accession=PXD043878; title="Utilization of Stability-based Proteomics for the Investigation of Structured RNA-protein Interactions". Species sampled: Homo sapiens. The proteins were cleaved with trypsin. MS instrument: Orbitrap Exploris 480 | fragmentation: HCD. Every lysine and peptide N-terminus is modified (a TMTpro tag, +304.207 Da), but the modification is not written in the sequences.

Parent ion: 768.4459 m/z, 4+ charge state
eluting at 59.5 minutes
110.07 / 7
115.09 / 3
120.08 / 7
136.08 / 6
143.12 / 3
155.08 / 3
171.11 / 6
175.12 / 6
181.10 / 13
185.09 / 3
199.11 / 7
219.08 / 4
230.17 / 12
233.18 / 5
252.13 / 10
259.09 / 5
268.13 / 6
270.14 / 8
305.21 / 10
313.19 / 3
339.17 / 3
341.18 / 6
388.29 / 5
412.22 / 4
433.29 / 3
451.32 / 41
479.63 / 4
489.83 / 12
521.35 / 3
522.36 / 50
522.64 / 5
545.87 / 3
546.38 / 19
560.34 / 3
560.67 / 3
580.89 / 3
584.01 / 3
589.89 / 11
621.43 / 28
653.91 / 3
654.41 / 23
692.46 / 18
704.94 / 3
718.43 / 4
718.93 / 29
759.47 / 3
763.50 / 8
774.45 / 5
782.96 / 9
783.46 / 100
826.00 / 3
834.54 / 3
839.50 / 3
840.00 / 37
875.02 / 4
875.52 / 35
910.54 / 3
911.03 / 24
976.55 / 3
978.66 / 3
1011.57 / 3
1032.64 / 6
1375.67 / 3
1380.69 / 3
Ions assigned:
- 783.46: b9++
- 522.36: y2
- 451.32: y1
- 840.00: b10++
- 875.52: b11++
- 718.93: b8++
- 621.43: y3
- 911.03: b12++
- 654.41: b7++
- 546.38: b5++
- 692.46: y4
- 181.10: internal-PT-H2O
- 489.83: b4++
- 589.89: b6++
- 252.13: internal-PTA-H2O
- 305.21: cleaved tag
- 270.14: internal-PTA
- 763.50: y5
- 199.11: internal-PT
- 171.11: internal-AV
- 1032.64: y8
- 341.18: internal-PTAA
- 259.09: internal-EE
- 774.45: b9-H2O++
- 412.22: internal-PTAAA
- 219.08: internal-MS
- 580.89: b6-H2O++
- 433.29: b3++
- 834.54: y6
- 976.55: b13++
- 978.66: b4
- 560.34: y9++
- 313.19: internal-AAAV
- 185.09: internal-SP
- 143.12: internal-AV-CO
ID: KGAILSEEELAAMSPTAAAVAK (confidence 99%)
PTMs: only the fixed ones; Formula: C117[13C]21H235N27[15N]6O41S; Bond coverage: 18 of 21; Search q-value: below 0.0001; Protein match: Nucleoprotein TPR (TPR, P12270); Organism: Homo sapiens; Residues whose order the peaks leave open: K1-A3, P15-T16